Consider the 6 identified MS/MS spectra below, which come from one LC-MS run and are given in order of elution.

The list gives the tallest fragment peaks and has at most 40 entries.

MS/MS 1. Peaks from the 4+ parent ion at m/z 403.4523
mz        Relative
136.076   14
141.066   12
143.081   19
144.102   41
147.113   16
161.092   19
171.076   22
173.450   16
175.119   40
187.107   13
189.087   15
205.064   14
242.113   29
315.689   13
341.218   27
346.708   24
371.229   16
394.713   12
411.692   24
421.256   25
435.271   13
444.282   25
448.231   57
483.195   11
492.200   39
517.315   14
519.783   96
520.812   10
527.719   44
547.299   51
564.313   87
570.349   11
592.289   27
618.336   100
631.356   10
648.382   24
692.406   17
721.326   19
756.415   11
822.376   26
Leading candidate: TKITLAC[+58.0055]TEC[+58.0055]KQR
Probability: 90%
Close rivals: none in contention
Peaks accounted for:
m/z 175.119: y_1
m/z 592.289: y_4
m/z 721.326: y_5
m/z 822.376: y_6
m/z 411.692: y_6(2+)
m/z 492.200: y_7(2+)
m/z 527.719: y_8(2+)
m/z 444.282: b_4
m/z 483.195: y_7-18(2+)

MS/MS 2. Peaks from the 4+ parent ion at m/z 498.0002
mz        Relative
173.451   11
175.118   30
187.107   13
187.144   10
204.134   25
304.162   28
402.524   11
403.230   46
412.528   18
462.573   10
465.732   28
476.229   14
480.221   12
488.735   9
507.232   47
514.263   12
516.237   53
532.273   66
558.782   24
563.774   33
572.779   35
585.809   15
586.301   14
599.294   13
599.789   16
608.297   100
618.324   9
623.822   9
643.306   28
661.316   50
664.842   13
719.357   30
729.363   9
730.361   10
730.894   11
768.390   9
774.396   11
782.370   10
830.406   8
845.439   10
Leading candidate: NSVGHSHPNTIALEEVER
Probability: 90%
Close rivals: none in contention
Intensity explained: 67% | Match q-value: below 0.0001
Peaks accounted for:
m/z 175.118: y_1
m/z 304.162: y_2
m/z 403.230: y_3
m/z 532.273: y_4
m/z 661.316: y_5
m/z 774.396: y_6
m/z 845.439: y_7
m/z 516.237: b_10(2+)
m/z 572.779: b_11(2+)
m/z 608.297: b_12(2+)
m/z 664.842: b_13(2+)
m/z 729.363: b_14(2+)
m/z 514.263: y_4-18
m/z 643.306: y_5-18
m/z 507.232: b_10-18(2+)
m/z 563.774: b_11-18(2+)
m/z 599.294: b_12-18(2+)
m/z 599.789: b_12-17(2+)
m/z 187.107: int SV

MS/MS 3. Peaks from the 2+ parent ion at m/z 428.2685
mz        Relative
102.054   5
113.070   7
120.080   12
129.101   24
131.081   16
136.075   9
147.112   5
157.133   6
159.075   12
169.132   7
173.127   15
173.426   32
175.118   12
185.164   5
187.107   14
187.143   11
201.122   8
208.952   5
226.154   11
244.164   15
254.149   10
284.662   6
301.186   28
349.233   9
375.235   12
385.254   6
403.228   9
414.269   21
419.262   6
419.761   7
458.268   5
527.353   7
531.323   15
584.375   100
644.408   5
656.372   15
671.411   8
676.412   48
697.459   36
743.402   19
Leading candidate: GTIGIIGPK
Probability: 99%
Close rivals: none in contention
Intensity explained: 50% | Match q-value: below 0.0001
Peaks accounted for:
m/z 147.112: y_1
m/z 244.164: y_2
m/z 301.186: y_3
m/z 414.269: y_4
m/z 527.353: y_5
m/z 584.375: y_6
m/z 697.459: y_7
m/z 349.233: y_7(2+)
m/z 159.075: b_2
m/z 129.101: y_1-18
m/z 226.154: y_2-18
m/z 254.149: b_3-18
m/z 131.081: a_2
m/z 419.262: parent-18(2+)

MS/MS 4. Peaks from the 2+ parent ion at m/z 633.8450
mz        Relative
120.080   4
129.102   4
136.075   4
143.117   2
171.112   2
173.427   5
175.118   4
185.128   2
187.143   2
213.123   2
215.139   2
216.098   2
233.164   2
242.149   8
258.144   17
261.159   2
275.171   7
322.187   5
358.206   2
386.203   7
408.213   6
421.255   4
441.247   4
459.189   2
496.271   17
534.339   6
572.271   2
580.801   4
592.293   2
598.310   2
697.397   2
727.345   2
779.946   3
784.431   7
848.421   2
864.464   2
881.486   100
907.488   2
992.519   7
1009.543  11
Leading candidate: SGIQPSYLVFR
Probability: 99%
Close rivals: none in contention
Intensity explained: 80% | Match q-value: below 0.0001
Peaks accounted for:
m/z 175.118: y_1
m/z 322.187: y_2
m/z 421.255: y_3
m/z 534.339: y_4
m/z 697.397: y_5
m/z 784.431: y_6
m/z 881.486: y_7
m/z 441.247: y_7(2+)
m/z 1009.543: y_8
m/z 258.144: b_3
m/z 386.203: b_4
m/z 864.464: y_7-17
m/z 992.519: y_8-17
m/z 496.271: y_8-18(2+)
m/z 358.206: a_4
m/z 143.117: int GI-28
m/z 171.112: int GI
m/z 242.149: int IQ
m/z 120.080: immonium F
m/z 136.075: immonium Y

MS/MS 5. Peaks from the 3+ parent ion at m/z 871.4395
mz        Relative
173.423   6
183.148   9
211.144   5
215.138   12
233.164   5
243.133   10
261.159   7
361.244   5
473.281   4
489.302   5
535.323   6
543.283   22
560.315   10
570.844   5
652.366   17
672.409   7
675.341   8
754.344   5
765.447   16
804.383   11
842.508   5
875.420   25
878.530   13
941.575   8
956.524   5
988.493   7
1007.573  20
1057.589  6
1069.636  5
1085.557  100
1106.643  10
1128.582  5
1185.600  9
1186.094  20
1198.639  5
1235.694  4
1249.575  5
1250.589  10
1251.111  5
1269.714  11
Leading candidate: IEDTDQERYVEGAVEIIYQTLK
Probability: 90%
Close rivals: none in contention
Intensity explained: 31% | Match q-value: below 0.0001
Peaks accounted for:
m/z 361.244: y_3
m/z 489.302: y_4
m/z 652.366: y_5
m/z 765.447: y_6
m/z 878.530: y_7
m/z 1007.573: y_8
m/z 1106.643: y_9
m/z 1185.600: y_20(2+)
m/z 243.133: b_2
m/z 1249.575: b_10
m/z 215.138: a_2
m/z 1186.094: y_20(2+) M+1
Apparently also in the isolation window: IFIQGIGLVGAAEFLPIAEDSGQIR, charge 3, m/z 872.15; its peaks: b_2 261.159, y_4 473.281, y_5 560.315, b_6 672.409, y_6 675.341, y_7 804.383, b_8 842.508, y_8 875.420, b_9 941.575, b_11 1069.636, y_10 1085.557, y_11 1198.639, b_13 1269.714

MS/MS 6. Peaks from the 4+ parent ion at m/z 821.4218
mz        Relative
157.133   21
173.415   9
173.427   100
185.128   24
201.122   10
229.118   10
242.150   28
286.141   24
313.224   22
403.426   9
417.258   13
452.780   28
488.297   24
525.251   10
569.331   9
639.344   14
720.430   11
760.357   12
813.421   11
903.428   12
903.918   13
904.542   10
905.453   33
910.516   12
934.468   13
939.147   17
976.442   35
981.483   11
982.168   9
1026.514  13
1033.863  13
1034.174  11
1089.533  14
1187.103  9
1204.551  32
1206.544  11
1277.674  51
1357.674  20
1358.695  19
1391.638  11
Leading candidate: LAGVEVPEDTKILIGEVESVDISEEFAHEK
Probability: 90%
Close rivals: none in contention
Intensity explained: 36% | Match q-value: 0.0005
Peaks accounted for:
m/z 760.357: y_6
m/z 976.442: y_8
m/z 1089.533: y_9
m/z 1204.551: y_10
m/z 1187.103: y_21(2+)
m/z 1357.674: y_24(2+)
m/z 905.453: y_24(3+)
m/z 981.483: y_26(3+)
m/z 185.128: b_2
m/z 242.150: b_3
m/z 569.331: b_6
m/z 157.133: a_2
m/z 286.141: int GVE

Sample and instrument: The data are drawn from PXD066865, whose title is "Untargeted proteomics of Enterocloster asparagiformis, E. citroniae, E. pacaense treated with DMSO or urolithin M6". Experimental condition: material: cell lysate; treatment: vehicle (DMSO); time: 4 h. The digesting enzyme was trypsin. MS used: Orbitrap Fusion.